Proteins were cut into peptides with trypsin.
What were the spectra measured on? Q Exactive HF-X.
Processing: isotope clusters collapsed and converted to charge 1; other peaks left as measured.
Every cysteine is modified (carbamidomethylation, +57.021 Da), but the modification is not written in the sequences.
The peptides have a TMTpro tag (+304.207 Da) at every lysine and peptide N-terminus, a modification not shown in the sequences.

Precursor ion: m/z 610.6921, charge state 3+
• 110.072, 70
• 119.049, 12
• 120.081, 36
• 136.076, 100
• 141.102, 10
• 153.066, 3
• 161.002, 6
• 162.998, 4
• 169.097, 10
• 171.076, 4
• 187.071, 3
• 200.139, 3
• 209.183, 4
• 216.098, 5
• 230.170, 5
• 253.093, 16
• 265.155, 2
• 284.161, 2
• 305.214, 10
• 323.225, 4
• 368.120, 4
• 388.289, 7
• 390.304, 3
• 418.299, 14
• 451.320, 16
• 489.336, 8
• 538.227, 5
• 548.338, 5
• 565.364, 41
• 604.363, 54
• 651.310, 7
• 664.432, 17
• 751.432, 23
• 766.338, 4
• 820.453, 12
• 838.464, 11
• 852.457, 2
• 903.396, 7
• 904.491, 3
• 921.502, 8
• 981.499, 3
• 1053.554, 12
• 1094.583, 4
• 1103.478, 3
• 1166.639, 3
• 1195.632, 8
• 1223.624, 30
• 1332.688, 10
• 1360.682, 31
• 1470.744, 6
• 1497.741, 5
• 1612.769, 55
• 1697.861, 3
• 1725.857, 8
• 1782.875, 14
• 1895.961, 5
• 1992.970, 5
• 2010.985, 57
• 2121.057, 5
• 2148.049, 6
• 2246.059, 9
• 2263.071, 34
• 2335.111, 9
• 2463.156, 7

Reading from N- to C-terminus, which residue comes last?
It is lysine (K).

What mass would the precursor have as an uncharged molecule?
Neutral mass: 1829.054 Da; formula: (m/z − 1.00728) × 3.

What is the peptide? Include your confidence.
IADFSTNLVNK
Assignment confidence: firm
Next best: -

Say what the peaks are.
120.08 = immonium F; 305.21 = tag ion; 390.30 = a1; 418.30 = b1; 451.32 = y1; 489.34 = b2; 548.34 = y2-NH3; 565.36 = y2; 604.36 = b3; 664.43 = y3; 751.43 = b4; 820.45 = b5-H2O; 838.46 = b5; 921.50 = b6-H2O; 1053.55 = b7; 1166.64 = b8

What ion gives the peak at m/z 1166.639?
It is b8 at m/z 1166.639: the first 8 residues (IADFSTNL), charge 1+.

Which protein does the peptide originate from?
Titin (TTN, Q8WZ42), residues 22439 to 22449.